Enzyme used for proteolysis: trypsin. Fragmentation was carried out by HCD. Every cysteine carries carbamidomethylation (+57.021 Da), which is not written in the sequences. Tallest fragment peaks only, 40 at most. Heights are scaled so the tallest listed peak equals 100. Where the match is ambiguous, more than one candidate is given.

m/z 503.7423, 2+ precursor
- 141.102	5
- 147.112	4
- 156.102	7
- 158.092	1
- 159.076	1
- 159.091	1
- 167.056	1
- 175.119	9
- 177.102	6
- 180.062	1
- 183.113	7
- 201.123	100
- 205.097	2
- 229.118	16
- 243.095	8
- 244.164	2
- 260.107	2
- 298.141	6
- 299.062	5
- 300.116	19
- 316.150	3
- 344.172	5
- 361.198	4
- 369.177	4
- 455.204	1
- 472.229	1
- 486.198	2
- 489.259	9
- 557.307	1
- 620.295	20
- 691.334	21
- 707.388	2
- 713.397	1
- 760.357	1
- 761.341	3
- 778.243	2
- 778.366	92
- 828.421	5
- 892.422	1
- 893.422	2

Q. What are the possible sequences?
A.
- DISAMQWR - firm

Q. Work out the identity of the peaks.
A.
158.092,y1-NH3
159.076,internal-SA
159.091,Imm-W
175.119,y1
201.123,a2
229.118,b2
260.107,internal-MQ
298.141,b3-H2O
316.150,b3
344.172,y2-NH3
361.198,y2
369.177,b4-H2O
472.229,y3-NH3
489.259,y3
620.295,y4
691.334,y5
760.357,y6-H2O
761.341,y6-NH3
778.366,y6

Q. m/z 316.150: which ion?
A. The peak at m/z 316.150 is b3: the first 3 residues (DIS), charge 1+.

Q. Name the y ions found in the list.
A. y1, y2, y3, y4, y5 and y6.

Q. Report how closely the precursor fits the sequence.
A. By calculation the m/z is 503.7424, which means an error of -0.2 ppm.

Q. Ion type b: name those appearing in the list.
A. b2 and b3.